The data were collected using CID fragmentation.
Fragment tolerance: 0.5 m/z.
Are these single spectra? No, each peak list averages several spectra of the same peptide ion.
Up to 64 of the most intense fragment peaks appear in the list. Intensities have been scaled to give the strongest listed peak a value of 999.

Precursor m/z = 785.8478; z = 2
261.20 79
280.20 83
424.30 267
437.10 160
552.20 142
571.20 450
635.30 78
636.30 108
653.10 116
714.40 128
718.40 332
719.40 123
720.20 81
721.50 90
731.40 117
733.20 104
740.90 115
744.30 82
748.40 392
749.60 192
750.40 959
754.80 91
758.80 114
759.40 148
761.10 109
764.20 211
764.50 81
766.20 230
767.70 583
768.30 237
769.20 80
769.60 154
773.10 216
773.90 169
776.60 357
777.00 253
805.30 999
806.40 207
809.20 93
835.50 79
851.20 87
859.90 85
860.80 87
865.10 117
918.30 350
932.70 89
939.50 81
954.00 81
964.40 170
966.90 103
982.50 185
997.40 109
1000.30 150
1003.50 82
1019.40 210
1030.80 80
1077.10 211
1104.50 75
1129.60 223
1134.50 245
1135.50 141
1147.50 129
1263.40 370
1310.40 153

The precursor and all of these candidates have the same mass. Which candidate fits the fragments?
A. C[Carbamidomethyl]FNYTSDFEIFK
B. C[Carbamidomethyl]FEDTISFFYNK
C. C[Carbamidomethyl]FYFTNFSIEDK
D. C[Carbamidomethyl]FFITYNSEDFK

The answer is B. Counting the matched b and y ions gives 2 for A, 16 for B, 2 for C and 2 for D.

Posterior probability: 99%
Peak annotations:
805.30,y6
571.20,y4
1263.40,y10
776.60,precursor-H2O 2+
918.30,y7
718.40,y5
1134.50,y9
766.20,b6
1019.40,y8
806.40,y6 iso1
437.10,b3
1310.40,b10
1000.30,b8
552.20,b4
1135.50,y9 iso1
1147.50,b9
719.40,y5 iso1
653.10,b5
261.20,y2
635.30,b5-H2O